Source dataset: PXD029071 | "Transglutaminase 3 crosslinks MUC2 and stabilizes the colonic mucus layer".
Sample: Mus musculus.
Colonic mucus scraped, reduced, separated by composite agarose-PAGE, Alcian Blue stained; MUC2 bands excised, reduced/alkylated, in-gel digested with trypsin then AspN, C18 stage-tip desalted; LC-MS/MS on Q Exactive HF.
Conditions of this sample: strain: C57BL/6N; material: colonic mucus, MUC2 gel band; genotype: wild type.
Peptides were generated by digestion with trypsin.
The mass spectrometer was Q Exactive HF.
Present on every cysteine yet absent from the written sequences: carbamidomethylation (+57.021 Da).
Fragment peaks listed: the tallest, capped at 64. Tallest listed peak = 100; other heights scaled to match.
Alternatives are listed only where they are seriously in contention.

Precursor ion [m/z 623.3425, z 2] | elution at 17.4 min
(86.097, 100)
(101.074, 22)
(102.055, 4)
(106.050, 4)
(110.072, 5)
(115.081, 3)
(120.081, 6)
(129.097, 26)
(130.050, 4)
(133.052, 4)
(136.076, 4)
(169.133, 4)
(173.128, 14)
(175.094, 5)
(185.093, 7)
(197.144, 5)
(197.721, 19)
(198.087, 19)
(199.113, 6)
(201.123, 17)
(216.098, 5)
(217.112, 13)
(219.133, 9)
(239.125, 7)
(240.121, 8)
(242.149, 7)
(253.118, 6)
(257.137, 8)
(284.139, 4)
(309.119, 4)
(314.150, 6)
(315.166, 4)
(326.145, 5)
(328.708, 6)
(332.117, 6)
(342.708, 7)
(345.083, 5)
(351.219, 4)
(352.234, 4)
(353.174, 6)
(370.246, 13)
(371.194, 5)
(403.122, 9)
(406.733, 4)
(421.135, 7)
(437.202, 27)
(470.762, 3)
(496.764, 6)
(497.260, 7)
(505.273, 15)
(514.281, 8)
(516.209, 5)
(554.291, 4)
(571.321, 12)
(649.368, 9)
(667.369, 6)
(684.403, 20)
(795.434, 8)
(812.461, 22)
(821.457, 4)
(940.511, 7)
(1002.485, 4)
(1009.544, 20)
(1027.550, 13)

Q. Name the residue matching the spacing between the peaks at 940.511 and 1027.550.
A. For a gap of 87.039, the match is serine (S), with residue mass 87.032.

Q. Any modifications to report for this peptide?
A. No reportable modification.

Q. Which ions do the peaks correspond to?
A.
86.097 imm. L/I
106.050 y1
198.087 QS-H2O internal
201.123 y2-H2O
216.098 QS internal
219.133 y2
242.149 QI internal
315.166 ISN internal
342.708 b6^2
352.234 b3-H2O
370.246 b3
406.733 b7^2
470.762 b8^2
505.273 b9-H2O^2
514.281 b9^2
554.291 b5-NH3
571.321 b5
667.369 b6-NH3
684.403 b6
795.434 b7-NH3
812.461 b7
940.511 b8
1009.544 b9-H2O
1027.550 b9

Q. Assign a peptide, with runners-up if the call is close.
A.
1. KQISNLQQSIS (0.99)

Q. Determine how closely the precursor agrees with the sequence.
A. Expected m/z 623.3435; deviation -1.6 ppm.